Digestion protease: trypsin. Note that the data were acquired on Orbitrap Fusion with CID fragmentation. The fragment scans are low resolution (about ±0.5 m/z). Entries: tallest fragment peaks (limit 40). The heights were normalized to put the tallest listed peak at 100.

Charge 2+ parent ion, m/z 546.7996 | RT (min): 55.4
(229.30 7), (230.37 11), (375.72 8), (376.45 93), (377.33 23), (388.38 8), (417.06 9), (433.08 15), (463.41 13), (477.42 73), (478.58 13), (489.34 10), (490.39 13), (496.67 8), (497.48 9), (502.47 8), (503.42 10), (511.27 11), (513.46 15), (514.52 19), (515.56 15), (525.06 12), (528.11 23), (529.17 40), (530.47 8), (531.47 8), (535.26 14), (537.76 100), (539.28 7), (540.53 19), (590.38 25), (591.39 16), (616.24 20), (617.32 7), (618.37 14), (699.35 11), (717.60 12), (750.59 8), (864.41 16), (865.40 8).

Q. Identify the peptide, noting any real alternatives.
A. {"VEGGC(+57.02)ITK(+229.16)": 0.99}

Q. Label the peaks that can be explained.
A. precursor-H2O 2+ = 537.76; y1 = 376.45; y2 = 477.42; y3 = 590.38; y1 isotope = 377.33; b6 = 616.24; y6 = 864.41; y6 2+ = 433.08; y2 isotope = 478.58; b7-H2O = 699.35; b5 = 503.42; y7 2+ = 497.48; y4 = 750.59; y6 isotope = 865.40; y4 2+ = 375.72; b2 = 229.30; b6 isotope = 617.32